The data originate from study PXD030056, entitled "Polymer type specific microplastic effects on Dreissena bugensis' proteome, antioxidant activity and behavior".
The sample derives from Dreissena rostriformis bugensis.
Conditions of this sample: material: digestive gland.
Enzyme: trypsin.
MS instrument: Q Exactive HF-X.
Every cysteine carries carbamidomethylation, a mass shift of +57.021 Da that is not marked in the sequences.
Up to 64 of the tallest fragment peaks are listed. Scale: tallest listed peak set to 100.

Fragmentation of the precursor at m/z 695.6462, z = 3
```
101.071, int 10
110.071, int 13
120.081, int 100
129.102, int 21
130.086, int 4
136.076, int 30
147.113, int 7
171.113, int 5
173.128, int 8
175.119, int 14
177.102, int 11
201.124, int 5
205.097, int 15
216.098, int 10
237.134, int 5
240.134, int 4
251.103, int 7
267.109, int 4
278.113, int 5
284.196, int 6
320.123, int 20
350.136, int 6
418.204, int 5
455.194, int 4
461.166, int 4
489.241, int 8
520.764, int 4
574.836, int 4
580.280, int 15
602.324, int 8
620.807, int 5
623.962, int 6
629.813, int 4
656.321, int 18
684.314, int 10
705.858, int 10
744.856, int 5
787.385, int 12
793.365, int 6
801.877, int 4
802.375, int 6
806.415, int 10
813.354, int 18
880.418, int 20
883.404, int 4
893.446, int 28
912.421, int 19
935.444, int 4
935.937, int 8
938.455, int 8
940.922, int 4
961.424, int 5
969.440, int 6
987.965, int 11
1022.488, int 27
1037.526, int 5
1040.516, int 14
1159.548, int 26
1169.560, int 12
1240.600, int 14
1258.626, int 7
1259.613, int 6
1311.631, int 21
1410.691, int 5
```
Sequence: FGDYNSE(+14.02)VHESGFLANER
Certainty: 0.85
Close rivals: n/a
Molecular formula: C91H129N25O32
Precursor error: -3.2 ppm
Intensity explained: 56%
Cleavages seen: 14 of 17
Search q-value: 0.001
Protein: FERM domain-containing protein (DPMN_055454, A0A9D4CQT9)
Measured neutral mass: 2083.917 Da
Identified fragments: 175.119 is y(1); 418.204 is y(3); 489.241 is y(4); 602.324 is y(5); 806.415 is y(7); 893.446 is y(8); 1022.488 is y(9); 1159.548 is y(10); 580.280 is y(10)(2+); 1258.626 is y(11); 629.813 is y(11)(2+); 744.856 is y(13)(2+); 801.877 is y(14)(2+); 883.404 is y(15)(2+); 940.922 is y(16)(2+); 969.440 is y(17)(2+); 205.097 is b(2); 320.123 is b(3); 1240.600 is y(11)-H2O; 620.807 is y(11)-H2O(2+); 793.365 is y(14)-NH3(2+); 177.102 is a(2); 237.134 is int VH; 267.109 is int HE; 278.113 is int YN; 110.071 is immonium H; 120.081 is immonium F; 136.076 is immonium Y; 802.375 is y(14)(2+) isotope